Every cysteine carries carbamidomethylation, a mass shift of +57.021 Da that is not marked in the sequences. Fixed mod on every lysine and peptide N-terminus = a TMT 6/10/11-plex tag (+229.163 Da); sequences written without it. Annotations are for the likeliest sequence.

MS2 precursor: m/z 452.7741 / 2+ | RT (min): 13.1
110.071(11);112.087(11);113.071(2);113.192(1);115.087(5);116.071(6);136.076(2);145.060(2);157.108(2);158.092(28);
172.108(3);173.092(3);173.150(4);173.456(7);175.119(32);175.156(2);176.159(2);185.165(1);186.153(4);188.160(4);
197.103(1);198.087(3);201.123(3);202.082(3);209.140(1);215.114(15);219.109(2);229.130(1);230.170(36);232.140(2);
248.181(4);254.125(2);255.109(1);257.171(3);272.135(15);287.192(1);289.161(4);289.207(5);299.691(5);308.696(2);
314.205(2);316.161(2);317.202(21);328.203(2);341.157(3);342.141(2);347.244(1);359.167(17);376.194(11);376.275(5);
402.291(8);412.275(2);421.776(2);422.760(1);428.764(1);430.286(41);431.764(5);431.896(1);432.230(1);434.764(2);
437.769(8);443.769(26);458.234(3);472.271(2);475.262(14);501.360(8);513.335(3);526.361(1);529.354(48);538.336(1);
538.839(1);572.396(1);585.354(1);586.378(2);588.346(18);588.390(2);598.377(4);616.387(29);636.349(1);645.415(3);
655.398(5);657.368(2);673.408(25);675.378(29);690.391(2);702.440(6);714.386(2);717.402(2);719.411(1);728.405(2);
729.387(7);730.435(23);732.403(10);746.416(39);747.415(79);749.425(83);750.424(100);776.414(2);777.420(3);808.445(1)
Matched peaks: [(175.119, "y1 +R"), (232.140, "y2 +G"), (289.161, "y3 +G"), (376.194, "y4 +S"), (475.262, "y5 +V"), (588.346, "y6 +L"), (317.202, "b1 +S"), (430.286, "b2 +L"), (529.354, "b3 +V"), (616.387, "b4 +S"), (673.408, "b5 +G"), (730.435, "b6 +G"), (157.108, "y1-H2O"), (158.092, "y1-NH3"), (215.114, "y2-NH3"), (272.135, "y3-NH3"), (359.167, "y4-NH3"), (458.234, "y5-NH3"), (229.130, "y5-H2O 2+"), (412.275, "b2-H2O"), (598.377, "b4-H2O"), (655.398, "b5-H2O"), (289.207, "a1"), (402.291, "a2"), (501.360, "a3"), (588.390, "a4"), (645.415, "a5"), (702.440, "a6"), (443.769, "prec-H2O 2+"), (145.060, "internal SG"), (202.082, "internal SGG"), (112.087, "Imm-R-NH3"), (230.170, "intact tag")]
Rank 1: SLVSGGR
Est. probability: 99%
Modified residues: only the fixed ones; Formula: C35[13C]4H70N11[15N]O12; Explained intensity: 48%; Backbone bonds with an ion: 6 of 6; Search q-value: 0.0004; From protein: Proteasome activator complex subunit 4 (PSME4, Q14997); Residues: 466-472; Taxon: Homo sapiens; Order not shown by the fragments: none

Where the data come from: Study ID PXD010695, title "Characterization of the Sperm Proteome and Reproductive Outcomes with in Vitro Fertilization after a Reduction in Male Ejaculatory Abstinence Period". Sample source (organism): Homo sapiens. Experimental condition: material: sperm from semen; clinical group: normal. Enzymatic digestion was performed using trypsin. The measurements used Orbitrap Fusion as the mass spectrometer and HCD for fragmentation.